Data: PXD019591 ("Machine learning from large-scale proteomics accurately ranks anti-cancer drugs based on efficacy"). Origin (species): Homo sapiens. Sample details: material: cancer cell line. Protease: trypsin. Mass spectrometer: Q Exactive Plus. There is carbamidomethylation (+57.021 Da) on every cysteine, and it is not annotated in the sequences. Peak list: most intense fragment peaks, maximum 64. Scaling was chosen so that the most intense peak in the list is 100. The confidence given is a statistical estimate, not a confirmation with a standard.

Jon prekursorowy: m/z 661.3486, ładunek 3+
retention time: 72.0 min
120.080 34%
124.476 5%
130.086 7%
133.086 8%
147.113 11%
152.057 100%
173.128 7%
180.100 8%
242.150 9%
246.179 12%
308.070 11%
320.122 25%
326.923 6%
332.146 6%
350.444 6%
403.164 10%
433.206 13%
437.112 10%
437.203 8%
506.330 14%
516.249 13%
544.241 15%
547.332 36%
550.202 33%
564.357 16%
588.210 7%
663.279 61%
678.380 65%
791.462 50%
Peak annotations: 120.080 [imm(F)], 130.086 [y1-NH3], 147.113 [y1], 242.150 [internal LQ], 246.179 [y2], 308.070 [internal M[Oxidation]C], 320.122 [internal GDF], 403.164 [internal CEI], 433.206 [internal IGDF], 437.112 [internal M[Oxidation]CE], 506.330 [y4], 516.249 [internal CEIL], 550.202 [b4], 663.279 [b5], 678.380 [y6], 791.462 [y7]
Assignment: IM[Oxidation]CEILSSLQIGDFLVK
Certainty: 90%
Lower-ranked matches: none in contention
Chemical formula: C88H148N20O27S2
Precursor mass error: -1.2 ppm
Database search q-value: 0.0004
Organism: Homo sapiens
Residues the ladder does not order: I1-E4, L6-Q10, G12-D13, F14-L15